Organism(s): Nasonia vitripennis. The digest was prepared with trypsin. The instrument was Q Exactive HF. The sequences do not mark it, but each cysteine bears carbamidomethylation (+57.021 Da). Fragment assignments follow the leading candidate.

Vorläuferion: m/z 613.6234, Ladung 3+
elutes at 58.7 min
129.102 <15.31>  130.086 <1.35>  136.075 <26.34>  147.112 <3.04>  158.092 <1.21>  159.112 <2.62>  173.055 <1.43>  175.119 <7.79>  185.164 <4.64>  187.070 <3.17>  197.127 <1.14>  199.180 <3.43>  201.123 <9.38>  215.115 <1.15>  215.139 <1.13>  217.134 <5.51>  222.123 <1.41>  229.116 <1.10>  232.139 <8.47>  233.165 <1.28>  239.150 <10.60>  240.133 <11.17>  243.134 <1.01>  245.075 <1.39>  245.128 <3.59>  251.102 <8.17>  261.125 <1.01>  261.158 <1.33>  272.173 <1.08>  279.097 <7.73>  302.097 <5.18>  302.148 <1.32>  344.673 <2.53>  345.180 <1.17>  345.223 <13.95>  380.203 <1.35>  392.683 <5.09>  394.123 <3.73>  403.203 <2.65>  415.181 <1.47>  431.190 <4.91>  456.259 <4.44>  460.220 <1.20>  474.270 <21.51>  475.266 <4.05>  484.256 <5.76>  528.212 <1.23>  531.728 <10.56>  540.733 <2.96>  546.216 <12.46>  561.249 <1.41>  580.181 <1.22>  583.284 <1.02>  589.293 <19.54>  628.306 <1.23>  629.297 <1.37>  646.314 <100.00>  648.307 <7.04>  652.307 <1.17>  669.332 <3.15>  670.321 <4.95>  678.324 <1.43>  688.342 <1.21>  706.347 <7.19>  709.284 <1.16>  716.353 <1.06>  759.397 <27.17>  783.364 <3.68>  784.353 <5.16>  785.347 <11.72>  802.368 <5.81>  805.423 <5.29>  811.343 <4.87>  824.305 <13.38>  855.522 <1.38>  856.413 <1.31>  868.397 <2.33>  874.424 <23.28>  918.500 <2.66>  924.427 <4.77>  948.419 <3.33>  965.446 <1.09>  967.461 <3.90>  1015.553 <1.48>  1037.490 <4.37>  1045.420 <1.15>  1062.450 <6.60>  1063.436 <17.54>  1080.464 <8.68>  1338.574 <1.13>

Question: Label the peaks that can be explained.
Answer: 175.119: y(1) +R, 232.139: y(2) +G, 345.223: y(3) +L, 474.270: y(4) +E, 589.293: y(5) +D, 646.314: y(6) +G, 759.397: y(7) +L, 380.203: y(7)(2+), 874.424: y(8) +D, 1037.490: y(9) +Y, 1338.574: y(12) +GED, 802.368: b(7), 1080.464: b(9) +YD, 540.733: b(9)(2+), 158.092: y(1)-NH3, 215.115: y(2)-NH3, 456.259: y(4)-H2O, 628.306: y(6)-H2O, 856.413: y(8)-H2O, 239.150: b(2)-H2O, 240.133: b(2)-NH3, 484.256: b(4)-NH3, 669.332: b(6)-H2O, 670.321: b(6)-NH3, 784.353: b(7)-H2O, 785.347: b(7)-NH3, 392.683: b(7)-H2O(2+), 1062.450: b(9)-H2O, 1063.436: b(9)-NH3, 531.728: b(9)-H2O(2+), 173.055: int GD, 187.070: int GE, 201.123: int DL-CO, 215.139: int EL-CO, 217.134: int PF-CO, 229.116: int DL, 243.134: int EL, 245.075: int ED, 245.128: int PF, 251.102: int DY-CO, 279.097: int DY, 302.097: int GED, 302.148: int PFG, 394.123: int DYD, 415.181: int LGDE, 431.190: int PFGE, 546.216: int PFGED, 709.284: int PFGEDY, 136.075: immonium Y

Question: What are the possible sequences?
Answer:
  QKPFGEDYDLGDELGR - 0.99

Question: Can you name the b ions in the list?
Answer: b7 and b9.